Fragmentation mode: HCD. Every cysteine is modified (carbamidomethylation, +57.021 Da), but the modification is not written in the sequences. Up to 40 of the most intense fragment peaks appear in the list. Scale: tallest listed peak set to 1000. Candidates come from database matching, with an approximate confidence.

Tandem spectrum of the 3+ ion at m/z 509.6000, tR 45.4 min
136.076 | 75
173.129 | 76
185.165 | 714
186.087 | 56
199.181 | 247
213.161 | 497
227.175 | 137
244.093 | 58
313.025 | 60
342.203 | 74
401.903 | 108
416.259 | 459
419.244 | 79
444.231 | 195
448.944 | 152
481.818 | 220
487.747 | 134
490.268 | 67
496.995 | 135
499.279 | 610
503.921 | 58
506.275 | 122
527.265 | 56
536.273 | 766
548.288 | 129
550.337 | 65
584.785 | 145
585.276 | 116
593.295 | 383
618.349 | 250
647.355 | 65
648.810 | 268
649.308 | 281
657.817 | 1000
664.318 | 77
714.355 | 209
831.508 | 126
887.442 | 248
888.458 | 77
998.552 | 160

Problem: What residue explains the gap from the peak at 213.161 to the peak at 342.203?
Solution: A residue mass of 129.043, that of glutamate (E), matches the observed gap of 129.042.

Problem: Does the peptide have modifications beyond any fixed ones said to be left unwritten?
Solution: No, nothing to report.

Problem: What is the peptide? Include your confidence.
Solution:
- VLENPSPFHSPFR, 0.90

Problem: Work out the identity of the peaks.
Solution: 657.817 is y11^2 | 536.273 is y9^2 | 185.165 is a2 | 213.161 is b2 | 593.295 is y10^2 | 649.308 is y11-17^2 | 648.810 is y11-18^2 | 714.355 is y12^2 | 444.231 is y7^2 | 584.785 is y10-17^2 | 487.747 is y8^2 | 506.275 is y4 | 419.244 is y3 | 342.203 is b3 | 503.921 is precursor-17^3 | 244.093 is internal EN | 527.265 is y9-18^2